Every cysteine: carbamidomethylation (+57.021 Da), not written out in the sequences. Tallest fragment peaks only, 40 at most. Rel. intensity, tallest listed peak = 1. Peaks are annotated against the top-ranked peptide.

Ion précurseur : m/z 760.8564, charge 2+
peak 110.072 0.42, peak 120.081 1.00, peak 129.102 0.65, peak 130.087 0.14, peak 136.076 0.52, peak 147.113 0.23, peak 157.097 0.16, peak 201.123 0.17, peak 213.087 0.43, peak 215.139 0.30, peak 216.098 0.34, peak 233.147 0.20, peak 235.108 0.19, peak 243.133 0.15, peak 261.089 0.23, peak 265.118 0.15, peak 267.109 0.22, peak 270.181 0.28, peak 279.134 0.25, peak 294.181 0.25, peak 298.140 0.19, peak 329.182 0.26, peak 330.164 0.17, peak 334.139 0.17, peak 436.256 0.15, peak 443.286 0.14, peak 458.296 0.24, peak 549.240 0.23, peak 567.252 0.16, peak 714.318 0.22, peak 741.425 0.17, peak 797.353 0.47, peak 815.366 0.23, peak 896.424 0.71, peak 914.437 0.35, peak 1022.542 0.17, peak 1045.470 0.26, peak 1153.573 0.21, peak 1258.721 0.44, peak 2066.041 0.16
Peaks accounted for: [(233.147, "y2"), (267.109, "b2"), (567.252, "b5"), (714.318, "b6"), (815.366, "b7"), (914.437, "b8"), (1045.470, "b9"), (215.139, "y2-H2O"), (329.182, "y3-H2O"), (330.164, "y3-NH3"), (549.240, "b5-H2O"), (797.353, "b7-H2O"), (896.424, "b8-H2O"), (201.123, "int TV"), (216.098, "int NT"), (261.089, "int ME"), (110.072, "imm. H"), (120.081, "imm. F")]
Peptide matches:
#1 HENSVFTVMENTL (0.99)
Molecular formula: C65H101N17O23S | Calculated monoisotopic mass: 1519.6977 Da | Error: +0.4 ppm | Intensity explained: 52% | Species: Nematostella vectensis | Observed mass: 1519.698 Da | Specificity: one end was not made by the enzyme | Stretches of unproven order: H1-E2, N3-V5, E10-N11, T12-L13

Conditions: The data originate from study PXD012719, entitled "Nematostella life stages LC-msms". The sample originates from Nematostella vectensis. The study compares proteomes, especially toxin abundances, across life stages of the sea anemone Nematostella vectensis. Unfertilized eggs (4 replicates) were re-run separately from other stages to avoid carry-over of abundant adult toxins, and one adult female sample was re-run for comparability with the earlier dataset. The digesting enzyme was trypsin. The measurements were made on Q Exactive. The peak lists were processed by MaxQuant, which moves fragments of known charge to their 1+ m/z.